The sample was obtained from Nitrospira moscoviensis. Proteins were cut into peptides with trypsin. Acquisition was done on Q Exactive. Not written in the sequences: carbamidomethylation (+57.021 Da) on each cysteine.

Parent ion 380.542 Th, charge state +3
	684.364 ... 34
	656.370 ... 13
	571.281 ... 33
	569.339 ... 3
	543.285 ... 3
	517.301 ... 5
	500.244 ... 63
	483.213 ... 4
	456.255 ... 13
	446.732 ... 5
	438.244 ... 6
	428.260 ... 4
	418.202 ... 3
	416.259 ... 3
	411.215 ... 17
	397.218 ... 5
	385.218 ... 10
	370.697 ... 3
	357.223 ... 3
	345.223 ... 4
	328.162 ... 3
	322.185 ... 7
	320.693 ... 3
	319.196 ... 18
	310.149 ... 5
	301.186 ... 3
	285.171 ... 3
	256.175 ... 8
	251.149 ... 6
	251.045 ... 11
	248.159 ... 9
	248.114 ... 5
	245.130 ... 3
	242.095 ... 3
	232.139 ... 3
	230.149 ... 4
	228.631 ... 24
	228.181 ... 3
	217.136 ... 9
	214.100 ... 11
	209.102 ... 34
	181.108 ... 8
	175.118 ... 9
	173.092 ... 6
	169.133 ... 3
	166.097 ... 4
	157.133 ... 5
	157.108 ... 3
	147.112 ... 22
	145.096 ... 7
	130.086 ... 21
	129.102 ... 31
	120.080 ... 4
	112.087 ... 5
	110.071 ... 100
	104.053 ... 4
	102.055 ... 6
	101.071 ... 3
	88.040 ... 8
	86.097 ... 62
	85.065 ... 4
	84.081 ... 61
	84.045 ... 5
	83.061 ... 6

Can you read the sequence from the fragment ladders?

The precursor sits at m/z 380.542 with charge 3+, so the neutral mass is 1138.604 Da.

Take water plus a proton (19.018) as the start and read the y series from the C-terminus:
y1 147.112: +128.094 = K
y2 248.159: +101.047 = T
y3 319.196: +71.037 = A
y4 456.255: +137.059 = H
y5 569.339: +113.084 = L/I
Subtracting the last y ion from MH+: 570.27 = a gap, not read here

The b ladder begins at 1.007 (a proton) and is read from the N-terminus:
b2 256.175: +255.168 = a gap consistent with R + V
b3 385.218: +129.043 = E
b4 500.244: +115.026 = D
b5 571.281: +71.037 = A
b6 684.364: +113.083 = L/I

These singly charged ions give only part of the sequence: <255.168>EDALHATK. L stands for leucine or isoleucine, which have the same mass.

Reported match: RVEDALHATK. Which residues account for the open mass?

Gap 255.168 -> RV (255.170)
The peptide's calculated mass is 1138.609 Da.

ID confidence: 99%
Interpreted peaks: 84.045 = immonium E-H2O, 84.081 = immonium K-NH3, 86.097 = immonium L/I, 88.040 = immonium D, 102.055 = immonium E, 110.071 = immonium H, 112.087 = immonium R-NH3, 120.080 = b2-NH3^2, 129.102 = y1-H2O, 130.086 = y1-NH3, 145.096 = internal AT-CO, 147.112 = y1, 173.092 = internal AT, 181.108 = internal HA-CO, 209.102 = internal HA, 228.181 = a2, 228.631 = y4^2, 230.149 = y2-H2O, 248.159 = y2, 251.149 = internal LH, 256.175 = b2, 285.171 = y5^2, 301.186 = y3-H2O, 310.149 = internal HAT, 319.196 = y3, 320.693 = y6^2, 322.185 = internal ALH, 357.223 = a3, 385.218 = b3, 411.215 = b7^2, 438.244 = y4-H2O, 446.732 = b8^2, 456.255 = y4, 483.213 = b4-NH3, 500.244 = b4, 543.285 = a5, 569.339 = y5, 571.281 = b5, 656.370 = a6, 684.364 = b6